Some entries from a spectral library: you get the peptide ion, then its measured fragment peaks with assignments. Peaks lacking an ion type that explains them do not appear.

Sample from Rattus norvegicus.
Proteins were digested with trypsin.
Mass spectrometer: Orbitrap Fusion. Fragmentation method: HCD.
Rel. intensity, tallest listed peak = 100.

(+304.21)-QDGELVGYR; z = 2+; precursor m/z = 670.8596
136.076 13 immonium Y
158.092 11 y1-NH3
175.119 35 y1
300.155 7 GEL internal
302.098 4 DGE internal
305.214 14 whole tag
321.155 7 y2-NH3
378.177 13 y3-NH3
395.203 12 y3
405.278 7 a1
415.182 5 DGEL internal
433.272 28 b1
477.245 8 y4-NH3
494.271 9 y4
548.299 16 b2
605.321 4 b3
607.355 25 y5
706.367 4 a4
734.363 35 b4
793.419 100 y7
847.446 18 b5
890.436 3 y8-H2O
908.445 18 y8
946.514 6 b6
1003.535 6 b7
Match confidence: 0.99